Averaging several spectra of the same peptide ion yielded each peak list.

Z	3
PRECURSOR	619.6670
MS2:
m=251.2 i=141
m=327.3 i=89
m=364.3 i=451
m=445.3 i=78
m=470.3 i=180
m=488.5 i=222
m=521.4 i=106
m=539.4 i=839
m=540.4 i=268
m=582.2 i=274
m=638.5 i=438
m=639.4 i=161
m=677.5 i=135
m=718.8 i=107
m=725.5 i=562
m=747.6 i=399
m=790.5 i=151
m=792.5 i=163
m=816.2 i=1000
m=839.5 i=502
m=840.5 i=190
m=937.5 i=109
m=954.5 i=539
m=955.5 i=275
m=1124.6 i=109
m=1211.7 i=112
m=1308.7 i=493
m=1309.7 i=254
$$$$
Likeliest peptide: IIHGKPSGIDNSVSTFGK, 0.99
Modifications: none
Share of listed intensity explained: 88%
Peak annotations: y5 = 539.4; y6 = 638.5; y7 = 725.5; y8 = 839.5; y9 = 954.5; y11 = 1124.6; y12 = 1211.7; y13 = 1308.7; y14²⁺ = 718.8; y15²⁺ = 747.6; y16²⁺ = 816.2; y17³⁺ = 582.2; b3 = 364.3; b8 = 790.5; y9-NH3 = 937.5; a5 or y5-H2O = 521.4; y5 isotope = 540.4; y6 isotope = 639.4; y8 isotope = 840.5; y9 isotope = 955.5; y13 isotope = 1309.7

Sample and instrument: Origin (species): Zea mays. The data were collected using HCD fragmentation. Expect fragment mass errors of up to 0.5 m/z.